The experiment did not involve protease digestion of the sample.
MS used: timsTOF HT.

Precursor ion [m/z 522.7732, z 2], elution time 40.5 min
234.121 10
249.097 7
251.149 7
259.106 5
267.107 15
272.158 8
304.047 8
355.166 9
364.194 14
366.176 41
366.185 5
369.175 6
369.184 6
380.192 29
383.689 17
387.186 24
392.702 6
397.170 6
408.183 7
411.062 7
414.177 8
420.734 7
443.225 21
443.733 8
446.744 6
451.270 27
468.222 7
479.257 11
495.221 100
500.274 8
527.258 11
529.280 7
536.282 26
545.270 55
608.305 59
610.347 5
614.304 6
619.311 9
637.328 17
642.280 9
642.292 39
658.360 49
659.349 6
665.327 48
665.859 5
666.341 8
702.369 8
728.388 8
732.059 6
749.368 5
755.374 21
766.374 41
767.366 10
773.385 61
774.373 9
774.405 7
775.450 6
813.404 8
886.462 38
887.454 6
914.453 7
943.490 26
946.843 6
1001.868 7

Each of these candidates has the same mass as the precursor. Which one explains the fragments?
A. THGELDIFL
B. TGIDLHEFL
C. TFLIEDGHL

Choice B (TGIDLHEFL).

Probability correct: 0.99
Assignments: y4 (545.27), y5 (658.36), y6 (773.39), y7 (886.46), y7 2+ (443.73), y8 (943.49), b3 (272.16), b4 (387.19), b5 (500.27), b6 (637.33), b7 (766.37), b7 2+ (383.69), y4-H2O (527.26), y6-H2O (755.37), b4-H2O (369.18), b6-H2O (619.31), internal DLH (366.18), internal LHE (380.19), internal HEF (414.18), internal IDLH (479.26), internal DLHE (495.22)